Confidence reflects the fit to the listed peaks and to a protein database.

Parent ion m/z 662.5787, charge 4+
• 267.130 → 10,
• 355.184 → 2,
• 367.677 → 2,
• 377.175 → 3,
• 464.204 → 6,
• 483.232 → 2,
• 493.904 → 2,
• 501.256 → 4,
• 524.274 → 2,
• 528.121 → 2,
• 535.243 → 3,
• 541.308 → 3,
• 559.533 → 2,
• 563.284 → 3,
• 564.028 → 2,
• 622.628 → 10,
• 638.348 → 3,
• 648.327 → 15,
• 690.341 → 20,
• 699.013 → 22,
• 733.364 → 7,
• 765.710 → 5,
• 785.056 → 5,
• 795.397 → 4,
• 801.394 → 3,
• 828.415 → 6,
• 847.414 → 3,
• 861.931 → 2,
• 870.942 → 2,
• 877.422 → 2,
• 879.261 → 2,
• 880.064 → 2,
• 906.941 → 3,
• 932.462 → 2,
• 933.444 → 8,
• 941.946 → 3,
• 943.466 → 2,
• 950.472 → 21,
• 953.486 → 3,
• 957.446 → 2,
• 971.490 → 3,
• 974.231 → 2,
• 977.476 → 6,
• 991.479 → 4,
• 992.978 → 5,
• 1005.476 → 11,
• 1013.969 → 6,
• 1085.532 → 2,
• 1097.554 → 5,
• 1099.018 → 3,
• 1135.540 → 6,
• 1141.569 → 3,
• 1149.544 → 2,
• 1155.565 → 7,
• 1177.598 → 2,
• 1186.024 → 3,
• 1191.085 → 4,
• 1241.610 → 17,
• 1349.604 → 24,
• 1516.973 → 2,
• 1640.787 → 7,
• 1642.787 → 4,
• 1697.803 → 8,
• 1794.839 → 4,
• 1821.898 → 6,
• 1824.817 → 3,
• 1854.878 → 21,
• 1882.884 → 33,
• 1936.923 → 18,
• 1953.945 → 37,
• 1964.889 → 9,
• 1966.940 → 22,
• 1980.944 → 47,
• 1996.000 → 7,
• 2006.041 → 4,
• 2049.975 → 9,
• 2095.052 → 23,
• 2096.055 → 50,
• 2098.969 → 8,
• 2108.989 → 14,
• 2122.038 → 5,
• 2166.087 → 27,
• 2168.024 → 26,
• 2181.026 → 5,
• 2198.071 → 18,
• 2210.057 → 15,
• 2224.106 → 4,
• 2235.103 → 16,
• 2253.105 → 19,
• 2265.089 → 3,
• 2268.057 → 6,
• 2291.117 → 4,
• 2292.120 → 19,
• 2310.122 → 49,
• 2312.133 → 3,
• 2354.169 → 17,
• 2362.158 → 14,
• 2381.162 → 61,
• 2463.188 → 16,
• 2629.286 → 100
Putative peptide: SHQKRTPDFHDKYGNAVLASGATF (prob. 0.99)
Formula: C117H175N35O36; Mass error: -3.1 ppm; Backbone bonds with an ion: 13 of 23; Source protein: Cytochrome c oxidase subunit 7B, mitochondrial (COX7B, P24311); Position in protein: 25-48; Taxon: Homo sapiens; Order not shown by the fragments: S1-Q3, K4-D8, H10-Y13, N15-A16
Peak identities:
267.130,y2
377.175,y4-H2O
464.204,internal DKYG
535.243,y6-H2O
648.327,y7-H2O
699.013,b18³⁺
765.710,y21³⁺
932.462,b8-H2O
933.444,b8-NH3
941.946,b16²⁺
950.472,b8
991.479,b17²⁺
1097.554,b9
1155.565,b21²⁺
1191.085,b22²⁺
1241.610,b23²⁺
1640.787,b13
1697.803,b14
1794.839,b15-NH3
1854.878,a16
1882.884,b16
2095.052,b18
2096.055,b18+i
2166.087,b19
2235.103,b20-H2O
2253.105,b20
2292.120,b21-H2O
2310.122,b21
2381.162,b22

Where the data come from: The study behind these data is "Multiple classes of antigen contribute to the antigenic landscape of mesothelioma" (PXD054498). Material from Homo sapiens was analysed. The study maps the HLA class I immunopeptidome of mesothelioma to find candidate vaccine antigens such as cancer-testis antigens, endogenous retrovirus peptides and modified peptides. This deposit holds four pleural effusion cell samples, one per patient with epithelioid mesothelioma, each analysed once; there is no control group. Experimental condition: material: pleural effusion cells; clinical group: epithelioid malignant pleural mesothelioma; extract: HLA class I peptides (W6/32 immunoprecipitation). The peptides were not produced by a protease digestion step. Instrument = Bruker Daltonics timsTOF series.